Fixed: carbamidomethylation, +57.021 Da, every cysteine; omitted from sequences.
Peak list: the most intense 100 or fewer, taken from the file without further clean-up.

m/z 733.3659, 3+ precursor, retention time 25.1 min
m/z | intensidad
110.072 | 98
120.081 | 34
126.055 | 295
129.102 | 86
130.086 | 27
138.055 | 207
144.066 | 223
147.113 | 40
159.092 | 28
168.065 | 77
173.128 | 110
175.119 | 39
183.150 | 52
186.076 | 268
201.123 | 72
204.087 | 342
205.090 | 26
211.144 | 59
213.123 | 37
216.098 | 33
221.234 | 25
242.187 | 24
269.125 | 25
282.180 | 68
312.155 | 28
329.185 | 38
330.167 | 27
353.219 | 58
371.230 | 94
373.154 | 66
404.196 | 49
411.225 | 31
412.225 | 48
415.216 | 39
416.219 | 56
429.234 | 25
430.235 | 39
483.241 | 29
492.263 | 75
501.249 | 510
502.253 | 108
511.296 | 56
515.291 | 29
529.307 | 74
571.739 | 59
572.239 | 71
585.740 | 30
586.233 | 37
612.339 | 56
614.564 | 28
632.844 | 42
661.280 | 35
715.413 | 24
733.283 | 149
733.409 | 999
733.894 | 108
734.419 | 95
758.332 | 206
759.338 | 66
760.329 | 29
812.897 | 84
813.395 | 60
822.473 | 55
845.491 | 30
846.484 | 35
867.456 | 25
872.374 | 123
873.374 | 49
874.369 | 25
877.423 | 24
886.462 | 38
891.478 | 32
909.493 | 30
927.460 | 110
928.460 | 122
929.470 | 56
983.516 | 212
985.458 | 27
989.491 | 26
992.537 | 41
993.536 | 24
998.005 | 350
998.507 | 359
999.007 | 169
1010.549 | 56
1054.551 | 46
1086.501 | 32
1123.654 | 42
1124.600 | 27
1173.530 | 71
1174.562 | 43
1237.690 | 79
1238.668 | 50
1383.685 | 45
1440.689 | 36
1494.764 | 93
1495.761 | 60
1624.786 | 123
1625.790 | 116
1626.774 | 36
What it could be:
1) KLEPSGPISTINPCPPCK and O-linked sugar of composition HexNAc1 (+203.079 Da), position not fixed by the fragments - 0.90
Identified fragments:
129.102  y1-H2O
130.086  y1-NH3
138.055  HexNAc fragment
144.066  HexNAc fragment
147.113  y1
168.065  HexNAc-2H2O
173.128  int(IS-CO)
183.150  int(PI-CO)
186.076  HexNAc-H2O
201.123  int(IS)
204.087  HexNAc
205.090  HexNAc M+1
211.144  int(PI)
242.187  b2
353.219  b3-H2O
371.230  b3
404.196  y3
483.241  y4-H2O
501.249  y4
502.253  y4 M+1
612.339  b6
661.280  y5
758.332  y6
759.338  y6 M+1
812.897  y15(2+)
813.395  y15(2+) M+1
822.473  b8
872.374  y7
873.374  y7 M+1
874.369  y7 M+2
877.423  y16(2+)
909.493  b9
985.458  y8
992.537  b10-H2O
993.536  b10-H2O M+1
998.005  Y0(2+)
998.507  Y0(2+) M+1
999.007  Y0(2+) M+2
1010.549  b10
1086.501  y9
1173.530  y10
1237.690  b12
1383.685  y12
1440.689  y13
1494.764  b14
1495.761  b14 M+1
1624.786  y15
1625.790  y15 M+1

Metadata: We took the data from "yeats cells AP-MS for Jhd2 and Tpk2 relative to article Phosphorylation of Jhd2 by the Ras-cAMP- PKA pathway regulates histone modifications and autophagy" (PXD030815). Taxon: Saccharomyces cerevisiae. Experimental condition: material: affinity-purified protein complexes from cell lysate; medium: YPD rich medium; time: grown to OD600 1.0; extract: anti-FLAG or IgG bead affinity purification, on-bead trypsin digest. The protease here was trypsin. Measured on Q Exactive HF (HCD).